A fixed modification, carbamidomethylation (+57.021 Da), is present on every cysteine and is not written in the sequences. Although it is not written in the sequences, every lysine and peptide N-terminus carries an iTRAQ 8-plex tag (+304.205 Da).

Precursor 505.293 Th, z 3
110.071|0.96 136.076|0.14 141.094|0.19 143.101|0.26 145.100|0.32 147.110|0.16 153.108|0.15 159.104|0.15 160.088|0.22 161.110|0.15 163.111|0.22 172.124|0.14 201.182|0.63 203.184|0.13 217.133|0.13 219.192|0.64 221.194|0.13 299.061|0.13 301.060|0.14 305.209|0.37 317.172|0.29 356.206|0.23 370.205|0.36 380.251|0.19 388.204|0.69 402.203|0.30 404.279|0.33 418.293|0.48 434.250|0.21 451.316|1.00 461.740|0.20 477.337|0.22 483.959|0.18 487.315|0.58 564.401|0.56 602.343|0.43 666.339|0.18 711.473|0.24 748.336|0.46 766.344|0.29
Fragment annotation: y1 +K (451.32); y2 +I (564.40); y3 +F (711.47); b1 +V (404.28); b3 +M[+15.9949]D (666.34); b4^2 +H (402.20); b2-64 (487.32); b3-64 (602.34); prec-64^3 (483.96); Imm-H (110.07); intact tag (305.21)
Rank 1: VM[+15.9949]DHFIK
Estimated probability: 99%
Next best: none close
Modifications: oxidation on M2 | Molecular formula: C55[13C]14H112N16[15N]2O17S | Monoisotopic mass: 1512.8584 Da | Share of listed intensity explained: 40% | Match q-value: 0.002 | Measured neutral mass: 1512.857 Da | Stretches of unproven order: M2-D3

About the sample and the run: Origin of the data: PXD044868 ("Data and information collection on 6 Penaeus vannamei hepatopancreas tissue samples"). The sample was prepared from Penaeus vannamei. Sample details: material: hepatopancreas; treatment: white spot syndrome virus infection; time: 12 h post infection. Proteolytic enzyme: trypsin. The peptides were measured on Q Exactive HF.